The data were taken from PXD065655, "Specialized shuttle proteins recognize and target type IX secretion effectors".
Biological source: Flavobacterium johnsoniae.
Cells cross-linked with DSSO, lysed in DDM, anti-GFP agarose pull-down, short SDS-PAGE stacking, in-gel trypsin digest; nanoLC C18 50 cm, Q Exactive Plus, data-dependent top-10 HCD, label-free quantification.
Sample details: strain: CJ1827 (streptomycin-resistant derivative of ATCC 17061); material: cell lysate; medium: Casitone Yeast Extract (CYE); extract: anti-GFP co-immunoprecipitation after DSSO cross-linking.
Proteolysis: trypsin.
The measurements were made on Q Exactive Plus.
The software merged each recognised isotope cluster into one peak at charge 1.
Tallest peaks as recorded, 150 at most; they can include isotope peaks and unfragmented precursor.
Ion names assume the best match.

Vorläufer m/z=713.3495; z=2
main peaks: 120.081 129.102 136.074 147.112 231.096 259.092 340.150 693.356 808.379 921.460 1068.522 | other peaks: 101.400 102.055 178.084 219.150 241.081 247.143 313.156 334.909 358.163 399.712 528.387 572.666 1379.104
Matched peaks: y1 +K 147.112 | y6 693.356 | y7 +D 808.379 | y8 +L 921.460 | y9 +F 1068.522 | b2 +EE 259.092 | b3 +V 358.163 | y1-H2O 129.102 | b2-H2O 241.081 | b3-H2O 340.150 | a1 102.055 | a2 231.096 | internal VF-CO 219.150 | internal VF 247.143 | imm F 120.081
Peptide candidates: {"EEVFLDPNTFSK": "99%"}
Elemental formula: C65H96N14O22
Intensity explained: 86%
Precursor neutral mass: 1424.684 Da